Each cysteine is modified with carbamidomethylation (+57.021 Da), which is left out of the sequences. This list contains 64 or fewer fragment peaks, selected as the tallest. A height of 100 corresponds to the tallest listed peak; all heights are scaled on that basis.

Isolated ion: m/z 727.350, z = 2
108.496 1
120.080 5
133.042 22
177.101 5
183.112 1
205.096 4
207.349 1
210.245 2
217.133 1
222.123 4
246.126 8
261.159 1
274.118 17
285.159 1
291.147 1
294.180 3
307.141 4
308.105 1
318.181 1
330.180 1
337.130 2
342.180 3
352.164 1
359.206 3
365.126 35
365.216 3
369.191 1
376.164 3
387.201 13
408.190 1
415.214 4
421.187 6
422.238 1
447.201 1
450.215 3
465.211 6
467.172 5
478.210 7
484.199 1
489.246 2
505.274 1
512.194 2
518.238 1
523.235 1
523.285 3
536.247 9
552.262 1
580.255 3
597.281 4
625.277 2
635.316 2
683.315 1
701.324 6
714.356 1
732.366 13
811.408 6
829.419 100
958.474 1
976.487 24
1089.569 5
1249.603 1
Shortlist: {"GFCLFPPVAGTCK": "99%"}
Chemical formula: C66H100N16O17S2 | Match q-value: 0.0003 | Protein: KappaPI-actitoxin-Avd3e-like (LOC116295041, A0A6P8HTQ4) | Residues: 79-91
Assigned peaks: 829.42 = y8; 365.13 = b3; 976.49 = y9; 133.04 = imm. C(cam); 274.12 = int CL; 732.37 = y7; 536.25 = y5; 246.13 = int CL-CO; 478.21 = b4; 421.19 = int FCL; 465.21 = y4; 811.41 = y8-H2O; 1089.57 = y10; 120.08 = imm. F; 177.10 = a2; 597.28 = a5; 205.10 = b2; 415.21 = y8 2+; 307.14 = y2; 450.22 = a4; 342.18 = int FPP; 294.18 = int PPV; 365.22 = int PPVA; 523.29 = int PPVAGT; 337.13 = a3; 635.32 = y6; 625.28 = b5; 958.47 = y9-H2O; 408.19 = y3; 518.24 = y5-H2O; 714.36 = y7-H2O; 261.16 = int LF; 308.11 = int FC; 447.20 = y4-H2O; 422.24 = int PPVAG; 1249.60 = y11

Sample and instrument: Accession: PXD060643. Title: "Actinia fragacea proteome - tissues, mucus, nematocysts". Source organism: Actinia fragacea. Proteins were subjected to digestion with trypsin. The measurements used Q Exactive HF as the mass spectrometer and HCD for fragmentation.